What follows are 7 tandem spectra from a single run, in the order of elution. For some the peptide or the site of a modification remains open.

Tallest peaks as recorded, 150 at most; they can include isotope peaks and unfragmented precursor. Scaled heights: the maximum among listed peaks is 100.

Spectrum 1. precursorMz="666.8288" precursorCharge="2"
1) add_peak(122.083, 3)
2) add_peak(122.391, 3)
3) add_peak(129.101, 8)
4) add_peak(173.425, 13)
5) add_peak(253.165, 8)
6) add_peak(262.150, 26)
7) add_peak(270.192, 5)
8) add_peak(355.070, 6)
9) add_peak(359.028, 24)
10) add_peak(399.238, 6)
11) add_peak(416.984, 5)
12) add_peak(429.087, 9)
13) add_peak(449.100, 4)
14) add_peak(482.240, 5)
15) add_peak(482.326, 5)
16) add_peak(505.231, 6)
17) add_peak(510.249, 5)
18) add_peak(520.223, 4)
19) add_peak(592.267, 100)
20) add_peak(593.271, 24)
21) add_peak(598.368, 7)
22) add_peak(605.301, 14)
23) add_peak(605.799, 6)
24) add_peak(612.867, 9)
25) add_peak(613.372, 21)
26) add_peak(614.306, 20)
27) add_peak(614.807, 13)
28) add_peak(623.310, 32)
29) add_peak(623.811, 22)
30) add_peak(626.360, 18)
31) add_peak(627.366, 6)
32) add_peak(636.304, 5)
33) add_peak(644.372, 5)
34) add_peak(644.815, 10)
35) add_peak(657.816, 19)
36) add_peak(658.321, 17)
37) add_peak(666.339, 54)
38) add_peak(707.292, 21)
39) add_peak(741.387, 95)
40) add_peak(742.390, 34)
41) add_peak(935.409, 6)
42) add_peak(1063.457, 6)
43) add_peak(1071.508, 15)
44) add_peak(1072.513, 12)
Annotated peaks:
y2 +RS 262.15
y6 592.27
y7 +N[Deamidated] 707.29
y10 +EQV 1063.46
b2 +LR 270.19
b3 +E 399.24
b5 +QV 626.36
b6 +N[Deamidated] 741.39
b10 1071.51
b11(2+) +R 614.31
b2-NH3 253.17
b11-H2O(2+) 605.30
a5 598.37
prec-H2O(2+) 657.82
y6 iso1 593.27
b11-H2O(2+) iso1 605.80
b11(2+) iso1 614.81
b5 iso1 627.37
prec-H2O(2+) iso1 658.32
b6 iso1 742.39
b10 iso1 1072.51
Rank 1: LREQVN[Deamidated]GGTDRS
P(correct): 0.99
Cleavages seen: 6 of 11; Species: Enterocloster citroniae

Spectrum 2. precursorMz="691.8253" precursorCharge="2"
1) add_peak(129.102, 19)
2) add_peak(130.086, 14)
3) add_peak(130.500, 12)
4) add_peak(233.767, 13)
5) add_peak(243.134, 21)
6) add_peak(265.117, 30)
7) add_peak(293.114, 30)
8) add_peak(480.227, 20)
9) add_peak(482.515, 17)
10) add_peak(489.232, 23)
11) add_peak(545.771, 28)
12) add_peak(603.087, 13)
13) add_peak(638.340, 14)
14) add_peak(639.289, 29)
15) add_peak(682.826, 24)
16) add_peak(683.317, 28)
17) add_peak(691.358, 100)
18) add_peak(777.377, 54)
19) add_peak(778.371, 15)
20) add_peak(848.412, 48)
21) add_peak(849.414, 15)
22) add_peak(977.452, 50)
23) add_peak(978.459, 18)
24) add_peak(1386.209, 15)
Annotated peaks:
y7 777.38
y8 +A 848.41
y9 +E 977.45
y9(2+) 489.23
y10(2+) +I 545.77
b2 +EY 293.11
y1-H2O 129.10
y1-NH3 130.09
y9-H2O(2+) 480.23
a2 265.12
prec-H2O(2+) 682.83
prec-NH3(2+) 683.32
internal IE 243.13
y8 iso1 849.41
y9 iso1 978.46
Rank 1: EYIEAGK[Carboxymethyl]DQSGK
P(correct): 0.35

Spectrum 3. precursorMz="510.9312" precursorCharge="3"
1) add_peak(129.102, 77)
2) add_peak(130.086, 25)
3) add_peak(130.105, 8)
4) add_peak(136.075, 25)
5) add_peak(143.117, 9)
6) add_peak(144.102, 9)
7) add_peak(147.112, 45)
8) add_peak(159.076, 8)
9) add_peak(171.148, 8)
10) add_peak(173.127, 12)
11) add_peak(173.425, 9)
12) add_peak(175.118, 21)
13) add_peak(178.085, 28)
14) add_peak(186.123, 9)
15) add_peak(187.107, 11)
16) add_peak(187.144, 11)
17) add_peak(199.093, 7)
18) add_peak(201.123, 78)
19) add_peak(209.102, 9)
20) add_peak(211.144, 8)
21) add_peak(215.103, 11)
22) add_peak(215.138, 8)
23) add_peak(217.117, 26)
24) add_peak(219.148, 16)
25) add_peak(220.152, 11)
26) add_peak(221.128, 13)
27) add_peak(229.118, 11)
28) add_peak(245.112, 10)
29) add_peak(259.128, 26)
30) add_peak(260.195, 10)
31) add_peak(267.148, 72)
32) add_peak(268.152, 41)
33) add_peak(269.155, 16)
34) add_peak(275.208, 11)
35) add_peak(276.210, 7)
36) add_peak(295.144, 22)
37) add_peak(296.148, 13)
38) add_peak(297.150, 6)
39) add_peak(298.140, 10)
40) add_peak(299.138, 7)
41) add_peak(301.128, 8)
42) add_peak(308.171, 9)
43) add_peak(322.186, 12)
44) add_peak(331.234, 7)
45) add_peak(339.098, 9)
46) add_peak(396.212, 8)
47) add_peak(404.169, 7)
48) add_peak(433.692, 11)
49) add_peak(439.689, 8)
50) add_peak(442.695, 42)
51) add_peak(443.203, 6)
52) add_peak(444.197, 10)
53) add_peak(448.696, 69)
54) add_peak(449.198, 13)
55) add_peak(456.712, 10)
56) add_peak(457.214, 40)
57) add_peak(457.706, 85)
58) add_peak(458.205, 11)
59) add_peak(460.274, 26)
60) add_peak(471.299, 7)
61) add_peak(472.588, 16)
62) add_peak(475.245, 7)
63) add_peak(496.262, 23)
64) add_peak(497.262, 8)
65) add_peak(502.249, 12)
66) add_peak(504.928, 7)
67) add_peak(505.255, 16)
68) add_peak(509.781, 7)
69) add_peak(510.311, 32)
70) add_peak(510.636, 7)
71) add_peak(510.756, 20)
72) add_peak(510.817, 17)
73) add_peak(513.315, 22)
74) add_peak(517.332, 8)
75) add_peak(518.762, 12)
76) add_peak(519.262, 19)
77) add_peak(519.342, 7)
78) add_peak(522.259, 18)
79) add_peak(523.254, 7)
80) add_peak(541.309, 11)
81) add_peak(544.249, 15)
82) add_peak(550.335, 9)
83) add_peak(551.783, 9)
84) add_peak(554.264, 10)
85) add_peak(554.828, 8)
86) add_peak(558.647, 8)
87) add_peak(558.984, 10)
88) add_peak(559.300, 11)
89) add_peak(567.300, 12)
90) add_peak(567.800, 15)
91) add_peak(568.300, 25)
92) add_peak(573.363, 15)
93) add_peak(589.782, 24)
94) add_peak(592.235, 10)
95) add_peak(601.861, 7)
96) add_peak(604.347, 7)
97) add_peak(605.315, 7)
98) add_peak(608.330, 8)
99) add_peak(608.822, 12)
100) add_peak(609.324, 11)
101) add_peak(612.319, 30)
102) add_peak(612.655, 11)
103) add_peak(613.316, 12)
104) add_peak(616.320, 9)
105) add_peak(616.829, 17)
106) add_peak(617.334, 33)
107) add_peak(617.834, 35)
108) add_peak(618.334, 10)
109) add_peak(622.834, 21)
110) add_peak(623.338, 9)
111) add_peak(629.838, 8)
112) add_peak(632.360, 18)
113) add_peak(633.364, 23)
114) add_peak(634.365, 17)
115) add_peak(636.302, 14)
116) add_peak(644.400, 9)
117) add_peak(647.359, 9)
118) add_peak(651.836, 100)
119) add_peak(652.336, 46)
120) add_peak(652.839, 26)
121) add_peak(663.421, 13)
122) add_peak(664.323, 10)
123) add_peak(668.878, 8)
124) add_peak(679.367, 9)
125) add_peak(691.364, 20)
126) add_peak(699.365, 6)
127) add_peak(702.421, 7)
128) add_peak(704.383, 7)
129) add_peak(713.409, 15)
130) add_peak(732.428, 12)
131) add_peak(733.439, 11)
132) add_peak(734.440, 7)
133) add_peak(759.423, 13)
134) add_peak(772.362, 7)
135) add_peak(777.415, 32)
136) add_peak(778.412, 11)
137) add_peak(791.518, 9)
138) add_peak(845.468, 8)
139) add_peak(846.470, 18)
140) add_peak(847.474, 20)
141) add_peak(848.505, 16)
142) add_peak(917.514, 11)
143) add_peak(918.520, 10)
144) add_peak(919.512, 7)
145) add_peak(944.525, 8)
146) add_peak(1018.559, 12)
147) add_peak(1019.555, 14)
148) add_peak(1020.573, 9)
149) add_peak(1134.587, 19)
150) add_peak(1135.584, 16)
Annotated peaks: no ion series assigned
Rank 1: no peptide assigned

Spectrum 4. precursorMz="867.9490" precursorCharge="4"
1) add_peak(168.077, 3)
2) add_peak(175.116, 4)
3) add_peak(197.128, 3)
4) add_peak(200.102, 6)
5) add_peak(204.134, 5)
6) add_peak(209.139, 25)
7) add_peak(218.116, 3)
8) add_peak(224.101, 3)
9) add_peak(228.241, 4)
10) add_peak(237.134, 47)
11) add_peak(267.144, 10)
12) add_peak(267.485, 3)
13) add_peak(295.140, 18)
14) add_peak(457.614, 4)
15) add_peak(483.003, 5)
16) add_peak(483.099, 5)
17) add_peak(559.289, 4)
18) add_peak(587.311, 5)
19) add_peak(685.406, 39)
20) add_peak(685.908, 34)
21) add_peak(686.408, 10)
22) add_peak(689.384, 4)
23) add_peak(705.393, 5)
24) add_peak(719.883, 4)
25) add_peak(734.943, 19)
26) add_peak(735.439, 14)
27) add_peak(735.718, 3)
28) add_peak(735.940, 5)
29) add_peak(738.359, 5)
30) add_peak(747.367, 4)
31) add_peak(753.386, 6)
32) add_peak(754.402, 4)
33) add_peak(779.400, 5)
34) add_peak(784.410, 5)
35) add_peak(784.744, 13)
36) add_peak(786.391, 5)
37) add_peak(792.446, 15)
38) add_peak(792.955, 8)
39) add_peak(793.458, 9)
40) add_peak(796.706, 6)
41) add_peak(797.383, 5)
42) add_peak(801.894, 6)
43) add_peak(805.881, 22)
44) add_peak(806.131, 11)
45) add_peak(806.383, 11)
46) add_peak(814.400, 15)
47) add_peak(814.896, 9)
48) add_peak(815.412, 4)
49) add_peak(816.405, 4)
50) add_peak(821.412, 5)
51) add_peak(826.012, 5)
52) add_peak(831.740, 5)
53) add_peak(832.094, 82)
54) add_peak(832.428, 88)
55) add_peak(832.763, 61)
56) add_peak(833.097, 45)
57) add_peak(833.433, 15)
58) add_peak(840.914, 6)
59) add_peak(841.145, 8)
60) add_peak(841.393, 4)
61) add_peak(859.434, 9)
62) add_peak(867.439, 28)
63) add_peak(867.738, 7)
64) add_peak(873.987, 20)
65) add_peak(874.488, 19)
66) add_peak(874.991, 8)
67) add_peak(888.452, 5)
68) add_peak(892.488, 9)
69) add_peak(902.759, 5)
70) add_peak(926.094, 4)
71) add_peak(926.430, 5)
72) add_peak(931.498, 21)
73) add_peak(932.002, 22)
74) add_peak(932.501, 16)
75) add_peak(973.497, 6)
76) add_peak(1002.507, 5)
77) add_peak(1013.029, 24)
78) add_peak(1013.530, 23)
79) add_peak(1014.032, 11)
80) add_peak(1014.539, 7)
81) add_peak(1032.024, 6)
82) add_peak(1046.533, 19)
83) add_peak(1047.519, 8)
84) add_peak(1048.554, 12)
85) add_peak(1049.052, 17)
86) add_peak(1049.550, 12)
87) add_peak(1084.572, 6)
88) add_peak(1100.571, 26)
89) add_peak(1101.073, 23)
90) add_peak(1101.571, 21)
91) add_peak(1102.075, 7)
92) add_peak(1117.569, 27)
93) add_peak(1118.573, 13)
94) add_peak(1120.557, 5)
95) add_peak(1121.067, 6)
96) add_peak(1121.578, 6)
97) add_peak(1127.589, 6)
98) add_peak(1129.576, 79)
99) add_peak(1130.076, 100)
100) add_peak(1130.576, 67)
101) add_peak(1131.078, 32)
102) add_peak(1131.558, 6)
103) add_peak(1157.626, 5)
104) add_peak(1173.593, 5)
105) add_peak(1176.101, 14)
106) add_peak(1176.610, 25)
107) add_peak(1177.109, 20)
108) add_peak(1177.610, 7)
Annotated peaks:
y1 +R 175.12
y13(2+) 685.41
y14(2+) +V 734.94
y15(2+) +D 792.45
y16(2+) +Y 873.99
y17(2+) +D 931.50
y18(2+) +Y 1013.03
y19(2+) +A 1048.55
y21(2+) +SA 1127.59
y22(2+) +P 1176.10
y22(3+) 784.41
b9 1046.53
b10 +A 1117.57
b10(2+) 559.29
y13(2+) iso1 685.91
y13(2+) iso2 686.41
y14(2+) iso1 735.44
y14(2+) iso2 735.94
y22(3+) iso1 784.74
y15(2+) iso1 792.96
y15(2+) iso2 793.46
y16(2+) iso1 874.49
y16(2+) iso2 874.99
y17(2+) iso1 932.00
y17(2+) iso2 932.50
y18(2+) iso1 1013.53
y18(2+) iso2 1014.03
y18(2+) iso3 1014.54
y19(2+) iso1 1049.05
y19(2+) iso2 1049.55
b10 iso1 1118.57
y22(2+) iso1 1176.61
y22(2+) iso2 1177.11
y22(2+) iso3 1177.61
Rank 1: LRAVEQGYEAPSAAYDYDVPPAGRPVPVPVQR as its M+1 isotope
P(correct): 0.90
Cleavages seen: 11 of 31; Species: [Clostridium] asparagiforme

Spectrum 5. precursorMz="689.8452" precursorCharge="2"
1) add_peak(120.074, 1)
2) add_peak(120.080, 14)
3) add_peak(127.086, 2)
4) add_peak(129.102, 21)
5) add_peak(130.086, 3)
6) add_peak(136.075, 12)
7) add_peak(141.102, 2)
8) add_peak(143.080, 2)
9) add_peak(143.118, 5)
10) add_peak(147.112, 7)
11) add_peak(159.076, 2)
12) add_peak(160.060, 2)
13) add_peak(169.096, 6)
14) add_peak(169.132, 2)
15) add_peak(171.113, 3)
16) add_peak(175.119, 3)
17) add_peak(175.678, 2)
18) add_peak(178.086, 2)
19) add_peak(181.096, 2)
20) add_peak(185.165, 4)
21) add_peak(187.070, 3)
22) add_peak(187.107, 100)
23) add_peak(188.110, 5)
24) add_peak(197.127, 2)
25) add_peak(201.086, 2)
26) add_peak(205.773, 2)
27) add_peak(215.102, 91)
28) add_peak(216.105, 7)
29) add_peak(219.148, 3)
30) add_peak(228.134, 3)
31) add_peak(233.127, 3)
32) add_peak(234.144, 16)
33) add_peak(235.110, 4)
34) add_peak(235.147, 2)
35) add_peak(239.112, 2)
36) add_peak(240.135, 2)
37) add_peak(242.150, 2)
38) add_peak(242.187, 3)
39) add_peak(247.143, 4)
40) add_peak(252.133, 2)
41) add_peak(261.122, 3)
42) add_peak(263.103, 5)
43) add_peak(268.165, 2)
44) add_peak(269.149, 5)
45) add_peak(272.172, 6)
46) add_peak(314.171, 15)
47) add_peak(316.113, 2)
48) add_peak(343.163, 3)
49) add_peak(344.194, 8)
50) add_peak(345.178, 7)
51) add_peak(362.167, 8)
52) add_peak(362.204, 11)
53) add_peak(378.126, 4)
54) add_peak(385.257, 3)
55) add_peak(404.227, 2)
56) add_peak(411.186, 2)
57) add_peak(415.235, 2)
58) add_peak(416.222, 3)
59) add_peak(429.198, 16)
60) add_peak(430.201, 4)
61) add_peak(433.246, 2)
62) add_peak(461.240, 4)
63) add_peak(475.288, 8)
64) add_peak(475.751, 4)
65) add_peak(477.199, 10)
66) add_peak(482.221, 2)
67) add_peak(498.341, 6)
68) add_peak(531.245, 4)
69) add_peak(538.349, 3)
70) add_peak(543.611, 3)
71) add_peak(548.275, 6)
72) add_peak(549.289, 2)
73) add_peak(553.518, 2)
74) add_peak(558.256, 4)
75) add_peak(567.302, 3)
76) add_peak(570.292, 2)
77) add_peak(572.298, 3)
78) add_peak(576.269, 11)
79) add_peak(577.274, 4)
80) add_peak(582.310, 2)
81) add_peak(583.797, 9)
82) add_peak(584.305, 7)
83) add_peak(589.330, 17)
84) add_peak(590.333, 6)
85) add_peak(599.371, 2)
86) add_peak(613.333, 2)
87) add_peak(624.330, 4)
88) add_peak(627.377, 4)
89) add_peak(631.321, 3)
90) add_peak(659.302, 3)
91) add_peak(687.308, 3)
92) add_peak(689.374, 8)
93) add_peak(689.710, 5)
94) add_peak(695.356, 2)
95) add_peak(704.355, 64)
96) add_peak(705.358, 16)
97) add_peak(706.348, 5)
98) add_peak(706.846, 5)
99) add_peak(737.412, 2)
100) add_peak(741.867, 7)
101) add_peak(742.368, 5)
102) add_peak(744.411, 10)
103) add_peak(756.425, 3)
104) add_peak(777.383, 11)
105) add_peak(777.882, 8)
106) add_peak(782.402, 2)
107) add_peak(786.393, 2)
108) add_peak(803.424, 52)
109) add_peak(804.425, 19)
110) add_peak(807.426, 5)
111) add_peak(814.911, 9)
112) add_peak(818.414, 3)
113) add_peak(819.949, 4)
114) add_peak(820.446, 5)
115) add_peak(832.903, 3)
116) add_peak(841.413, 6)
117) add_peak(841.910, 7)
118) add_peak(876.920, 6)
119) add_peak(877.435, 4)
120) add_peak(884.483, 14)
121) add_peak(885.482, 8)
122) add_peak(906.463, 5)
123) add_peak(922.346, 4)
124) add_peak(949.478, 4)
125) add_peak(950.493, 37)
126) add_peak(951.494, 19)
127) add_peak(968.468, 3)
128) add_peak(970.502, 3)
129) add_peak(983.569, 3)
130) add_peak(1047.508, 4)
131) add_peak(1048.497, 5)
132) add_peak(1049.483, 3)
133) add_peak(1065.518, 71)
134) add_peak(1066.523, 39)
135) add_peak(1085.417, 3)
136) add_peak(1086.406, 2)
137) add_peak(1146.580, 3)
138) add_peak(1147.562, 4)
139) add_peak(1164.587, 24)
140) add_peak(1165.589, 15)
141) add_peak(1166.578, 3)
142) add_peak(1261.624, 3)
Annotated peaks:
y1 +K 147.11
y2 +S 234.14
y3 +Q 362.20
y4 +I 475.29
y5 +N 589.33
y6 +N[Deamidated] 704.36
y7 +V 803.42
y8 +F 950.49
y8(2+) 475.75
y9 +D 1065.52
y10 +V 1164.59
b2 +DV 215.10
b3 +V 314.17
b4 +D 429.20
b5 +F 576.27
y1-H2O 129.10
y1-NH3 130.09
y3-H2O 344.19
y3-NH3 345.18
y5-NH3 572.30
y7-NH3 786.39
y9-H2O 1047.51
y9-NH3 1048.50
y10-H2O 1146.58
y10-NH3 1147.56
b4-H2O 411.19
b5-H2O 558.26
a2 187.11
a5 548.28
internal FV-CO 219.15
internal NI 228.13
internal DF-CO 235.11
internal IQ 242.15
internal FV 247.14
internal DF 263.10
internal N[Deamidated]NI 343.16
internal VDF 362.17
internal VVDF 461.24
internal DFVN[Deamidated] 477.20
immonium F 120.08
a2 iso1 188.11
b2 iso1 216.11
y2 iso1 235.15
b4 iso1 430.20
b5 iso1 577.27
y5 iso1 590.33
y6 iso1 705.36
y7 iso1 804.43
y8 iso1 951.49
y9 iso1 1066.52
y10 iso1 1165.59
Rank 1: DVVDFVN[Deamidated]NIQSK
P(correct): 0.98
Cleavages seen: 10 of 11; Species: Enterocloster citroniae

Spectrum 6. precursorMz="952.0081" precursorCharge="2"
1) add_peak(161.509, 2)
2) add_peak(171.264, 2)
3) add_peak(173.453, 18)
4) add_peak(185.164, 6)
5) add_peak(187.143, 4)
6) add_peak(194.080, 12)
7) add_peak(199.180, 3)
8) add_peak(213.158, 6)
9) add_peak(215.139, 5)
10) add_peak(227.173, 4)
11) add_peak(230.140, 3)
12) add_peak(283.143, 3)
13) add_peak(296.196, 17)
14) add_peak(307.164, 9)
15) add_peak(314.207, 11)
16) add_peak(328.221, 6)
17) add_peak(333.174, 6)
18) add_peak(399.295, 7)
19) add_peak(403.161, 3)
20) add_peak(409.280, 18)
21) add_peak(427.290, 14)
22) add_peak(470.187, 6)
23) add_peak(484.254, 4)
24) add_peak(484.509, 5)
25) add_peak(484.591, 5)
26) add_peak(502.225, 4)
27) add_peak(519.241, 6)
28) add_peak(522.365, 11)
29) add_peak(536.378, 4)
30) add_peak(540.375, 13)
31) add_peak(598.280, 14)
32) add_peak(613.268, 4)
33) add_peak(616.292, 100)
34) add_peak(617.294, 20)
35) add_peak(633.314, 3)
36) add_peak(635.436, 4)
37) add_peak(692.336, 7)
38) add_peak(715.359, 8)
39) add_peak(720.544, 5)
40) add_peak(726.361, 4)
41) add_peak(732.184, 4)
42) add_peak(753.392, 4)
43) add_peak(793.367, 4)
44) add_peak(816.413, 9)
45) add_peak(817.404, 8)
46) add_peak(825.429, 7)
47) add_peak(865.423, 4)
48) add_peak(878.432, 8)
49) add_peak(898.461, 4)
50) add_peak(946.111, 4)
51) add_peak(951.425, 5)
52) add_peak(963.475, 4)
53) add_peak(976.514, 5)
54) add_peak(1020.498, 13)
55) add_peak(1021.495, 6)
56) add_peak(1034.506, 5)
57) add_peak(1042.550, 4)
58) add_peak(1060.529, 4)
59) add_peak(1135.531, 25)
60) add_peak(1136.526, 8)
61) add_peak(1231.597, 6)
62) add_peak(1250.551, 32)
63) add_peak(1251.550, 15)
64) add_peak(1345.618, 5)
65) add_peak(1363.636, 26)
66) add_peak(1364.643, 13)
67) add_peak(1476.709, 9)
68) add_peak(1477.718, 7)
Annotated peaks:
y3 +GEK 333.17
y5 +GE 519.24
y6 +P 616.29
y7 +V 715.36
y8 +T 816.41
y9 +F 963.48
y10 +G 1020.50
y11 +N[Deamidated] 1135.53
y12 +D 1250.55
y13 +L 1363.64
y14 +L 1476.71
b2 +IV 213.16
b3 +T 314.21
b4 +I 427.29
b5 +L 540.38
y6-H2O 598.28
y13-H2O 1345.62
b3-H2O 296.20
b4-H2O 409.28
b5-H2O 522.37
a2 185.16
a4 399.30
internal TI-CO 187.14
internal IL-CO 199.18
internal TI 215.14
internal IL 227.17
internal TIL 328.22
internal PGEGE 470.19
y6 iso1 617.29
y10 iso1 1021.50
y11 iso1 1136.53
y12 iso1 1251.55
y13 iso1 1364.64
y14 iso1 1477.72
Rank 1: IVTILLDN[Deamidated]GFTVPGEGEK
P(correct): 0.99
Cleavages seen: 13 of 17; Species: [Clostridium] asparagiforme

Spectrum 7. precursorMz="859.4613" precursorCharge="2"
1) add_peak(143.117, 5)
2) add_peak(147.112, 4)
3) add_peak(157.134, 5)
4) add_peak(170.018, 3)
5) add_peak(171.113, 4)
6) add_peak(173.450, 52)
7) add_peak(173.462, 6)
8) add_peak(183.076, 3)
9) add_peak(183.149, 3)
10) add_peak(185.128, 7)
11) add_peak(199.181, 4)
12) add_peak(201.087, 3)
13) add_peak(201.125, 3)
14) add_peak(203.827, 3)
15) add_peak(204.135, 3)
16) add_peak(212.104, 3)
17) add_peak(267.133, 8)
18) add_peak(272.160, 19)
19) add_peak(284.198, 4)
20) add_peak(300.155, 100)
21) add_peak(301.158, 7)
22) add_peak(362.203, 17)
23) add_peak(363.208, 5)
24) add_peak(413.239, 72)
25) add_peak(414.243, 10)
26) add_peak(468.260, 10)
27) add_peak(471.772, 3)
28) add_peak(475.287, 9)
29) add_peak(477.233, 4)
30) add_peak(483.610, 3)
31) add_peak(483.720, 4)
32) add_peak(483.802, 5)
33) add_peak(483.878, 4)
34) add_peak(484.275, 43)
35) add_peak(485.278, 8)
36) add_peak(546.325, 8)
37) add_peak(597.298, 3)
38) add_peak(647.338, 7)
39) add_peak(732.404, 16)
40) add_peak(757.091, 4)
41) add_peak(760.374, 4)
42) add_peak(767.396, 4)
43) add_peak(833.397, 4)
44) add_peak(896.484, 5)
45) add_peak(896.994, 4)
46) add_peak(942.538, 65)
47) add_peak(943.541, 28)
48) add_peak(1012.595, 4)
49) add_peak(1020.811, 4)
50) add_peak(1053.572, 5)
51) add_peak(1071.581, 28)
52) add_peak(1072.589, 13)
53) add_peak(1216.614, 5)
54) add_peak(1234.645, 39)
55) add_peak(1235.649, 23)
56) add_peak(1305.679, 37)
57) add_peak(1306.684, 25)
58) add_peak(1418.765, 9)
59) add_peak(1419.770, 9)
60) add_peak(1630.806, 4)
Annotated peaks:
y1 +K 147.11
y2 +G 204.14
y4 +GT 362.20
y5 +I 475.29
y6 +A 546.33
y7 +W 732.40
y9 +PI 942.54
y9(2+) 471.77
y10 +E 1071.58
y11 +Y 1234.65
y12 +A 1305.68
y13 +I 1418.77
b2 +[Formyl]-TA 201.09
b3 +V 300.16
b4 +I 413.24
b5 +A 484.28
b6 +Y 647.34
y10-H2O 1053.57
b2-H2O 183.08
a3 272.16
internal AV-CO 143.12
internal IA-CO 157.13
internal AV 171.11
internal IA 185.13
internal AVI 284.20
internal PIWA 468.26
internal IAYE 477.23
b3 iso1 301.16
y4 iso1 363.21
b4 iso1 414.24
b5 iso1 485.28
y9 iso1 943.54
y10 iso1 1072.59
y11 iso1 1235.65
y12 iso1 1306.68
y13 iso1 1419.77
Rank 1: [Formyl]-TAVIAYEPIWAIGTGK
P(correct): 0.90
Cleavages seen: 12 of 15

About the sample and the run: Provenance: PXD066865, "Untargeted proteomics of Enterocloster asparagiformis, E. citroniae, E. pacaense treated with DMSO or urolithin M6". Experimental condition: material: cell lysate; treatment: vehicle (DMSO); time: 4 h. Protease used: trypsin. The experiment used Orbitrap Fusion as its mass spectrometer.